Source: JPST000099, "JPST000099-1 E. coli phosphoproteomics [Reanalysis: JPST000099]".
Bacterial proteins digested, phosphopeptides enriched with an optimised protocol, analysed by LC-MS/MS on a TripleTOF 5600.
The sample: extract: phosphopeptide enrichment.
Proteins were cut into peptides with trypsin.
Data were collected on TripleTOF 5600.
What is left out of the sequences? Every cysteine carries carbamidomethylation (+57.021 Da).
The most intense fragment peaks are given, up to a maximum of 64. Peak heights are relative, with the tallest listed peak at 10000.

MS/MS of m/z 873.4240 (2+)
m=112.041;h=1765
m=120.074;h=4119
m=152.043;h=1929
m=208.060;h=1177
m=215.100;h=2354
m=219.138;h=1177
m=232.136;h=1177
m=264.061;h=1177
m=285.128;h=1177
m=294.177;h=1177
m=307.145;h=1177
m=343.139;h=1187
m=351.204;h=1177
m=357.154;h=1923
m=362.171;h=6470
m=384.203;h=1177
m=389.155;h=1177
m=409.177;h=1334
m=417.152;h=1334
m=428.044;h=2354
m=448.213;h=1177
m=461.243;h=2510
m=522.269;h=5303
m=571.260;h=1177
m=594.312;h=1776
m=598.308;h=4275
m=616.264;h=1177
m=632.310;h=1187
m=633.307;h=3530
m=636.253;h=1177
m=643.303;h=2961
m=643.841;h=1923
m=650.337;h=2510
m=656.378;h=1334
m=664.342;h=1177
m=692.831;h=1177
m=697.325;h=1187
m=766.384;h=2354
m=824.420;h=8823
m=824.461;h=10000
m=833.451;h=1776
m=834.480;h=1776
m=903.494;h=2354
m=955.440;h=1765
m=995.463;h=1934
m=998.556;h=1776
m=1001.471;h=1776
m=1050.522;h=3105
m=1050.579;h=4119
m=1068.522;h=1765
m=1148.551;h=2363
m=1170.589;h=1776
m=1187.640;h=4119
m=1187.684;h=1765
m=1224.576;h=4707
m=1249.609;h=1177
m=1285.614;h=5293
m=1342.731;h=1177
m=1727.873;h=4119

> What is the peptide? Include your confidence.
DVFVHFS[Phospho]AIQGNGFK
Match confidence: 0.99

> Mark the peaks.
215.10 b2; 294.18 y2; 351.20 y3; 357.15 int. QGNG; 362.17 b3; 384.20 int. FVH; 448.21 y4-17; 461.24 b4; 522.27 y5; 594.31 y11-98^2+; 598.31 b5; 633.31 y6-17; 643.84 y12-98^2+; 650.34 y6; 692.83 y12^2+; 824.42 precursor-98^2+; 1050.52 y10-98

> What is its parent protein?
Cold shock-like protein CspC (cspC, P0A9Y8), residues 28 to 42.

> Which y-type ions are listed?
y2, y3, y5, y6 and y12.

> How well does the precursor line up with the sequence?
Taking 873.4060 as the calculated m/z, the error equals +20.6 ppm.

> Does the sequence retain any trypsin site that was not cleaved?
None present.